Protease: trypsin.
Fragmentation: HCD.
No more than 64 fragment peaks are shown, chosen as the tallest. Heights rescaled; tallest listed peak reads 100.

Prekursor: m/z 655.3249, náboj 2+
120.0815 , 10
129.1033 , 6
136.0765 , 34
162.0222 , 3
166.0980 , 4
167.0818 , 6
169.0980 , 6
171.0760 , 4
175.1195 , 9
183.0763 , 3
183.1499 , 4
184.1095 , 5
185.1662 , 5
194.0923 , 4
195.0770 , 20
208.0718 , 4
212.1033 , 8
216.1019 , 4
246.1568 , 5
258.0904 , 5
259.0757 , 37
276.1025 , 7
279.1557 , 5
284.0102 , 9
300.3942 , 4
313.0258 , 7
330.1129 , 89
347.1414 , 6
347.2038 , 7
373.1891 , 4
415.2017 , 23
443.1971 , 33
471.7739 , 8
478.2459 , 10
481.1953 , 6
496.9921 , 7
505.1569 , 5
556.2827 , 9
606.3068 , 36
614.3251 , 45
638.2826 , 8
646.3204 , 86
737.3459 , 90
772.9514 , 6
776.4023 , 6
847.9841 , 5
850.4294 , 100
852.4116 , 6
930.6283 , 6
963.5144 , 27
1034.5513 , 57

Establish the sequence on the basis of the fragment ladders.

Neutral precursor mass: 1308.635 Da, from m/z 655.3249 at charge 2+.

y series, read from the C-terminus, beginning at water plus a proton (19.018):
y1 175.1195: +156.1017 = R
y2 246.1568: +71.0373 = A
y3 347.2038: +101.0470 = T
y4 478.2459: +131.0421 = M
y5 606.3068: +128.0609 = Q
y6 737.3459: +131.0391 = M
y7 850.4294: +113.0835 = L/I
y8 963.5144: +113.0850 = L/I
y9 1034.5513: +71.0369 = A
What remains between the final y ion and the whole peptide (MH+)? 275.09 = a gap that may be M(+15.99) + Q (this step gives no order)

b series, reading in from the N-terminus, initial value a proton (1.007):
b2 276.1025: +275.0952 = a gap that may be M(+15.99) + Q (this step gives no order)
b3 347.1414: +71.0389 = A

From these steps alone: [gap 275.0952]ALLMQMTAR. I and L are not distinguished.

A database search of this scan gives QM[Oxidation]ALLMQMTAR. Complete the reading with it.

QM[Oxidation] weighs 275.094, for the gap of 275.0952.
Total: 1308.635 Da calculated, 1308.635 Da from the precursor.

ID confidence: secure
Assigned peaks: y1 +R = 175.1195, y2 +A = 246.1568, y3 +T = 347.2038, y4 +M = 478.2459, y5 +Q = 606.3068, y6 +M = 737.3459, y7 +L = 850.4294, y8 +L = 963.5144, y9 +A = 1034.5513, b2 +QM[Oxidation] = 276.1025, b3 +A = 347.1414, b2-CH4SO = 212.1033, b2-H2O = 258.0904, b2-NH3 = 259.0757, b3-NH3 = 330.1129, b4-NH3 = 443.1971, b5-NH3 = 556.2827, precursor-H2O++ = 646.3204, internal-LMQ = 373.1891